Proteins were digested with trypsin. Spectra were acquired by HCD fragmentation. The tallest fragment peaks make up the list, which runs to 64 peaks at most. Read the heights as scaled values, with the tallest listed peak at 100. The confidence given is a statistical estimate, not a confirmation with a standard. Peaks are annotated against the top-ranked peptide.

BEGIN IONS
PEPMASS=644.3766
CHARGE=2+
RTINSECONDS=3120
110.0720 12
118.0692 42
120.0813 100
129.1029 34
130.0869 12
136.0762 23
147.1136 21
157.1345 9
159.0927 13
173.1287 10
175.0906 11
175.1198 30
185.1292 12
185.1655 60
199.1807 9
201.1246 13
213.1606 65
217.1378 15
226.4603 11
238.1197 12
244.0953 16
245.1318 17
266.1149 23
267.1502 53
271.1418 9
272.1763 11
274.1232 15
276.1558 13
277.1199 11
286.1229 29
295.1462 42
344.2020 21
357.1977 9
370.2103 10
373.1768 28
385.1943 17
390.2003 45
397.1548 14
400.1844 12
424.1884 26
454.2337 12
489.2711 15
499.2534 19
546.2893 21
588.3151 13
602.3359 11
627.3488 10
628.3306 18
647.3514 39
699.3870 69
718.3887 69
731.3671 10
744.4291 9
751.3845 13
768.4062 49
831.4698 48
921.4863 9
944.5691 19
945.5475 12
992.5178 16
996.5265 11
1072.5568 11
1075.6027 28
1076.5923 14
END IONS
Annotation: y1 = 175.1198 | y6 = 647.3514 | y7 = 718.3887 | y8 = 831.4698 | y10 = 1075.6027 | b2 = 213.1606 | b3 = 344.2020 | a2 = 185.1655
Best candidate: LVMLLAGSQSIR
ID confidence: 0.80
Alternative assignments: LVMLLAGTNSIR (confidence 0.10)
The fragments do not clearly separate these candidates.
Observed mass: 1286.739 Da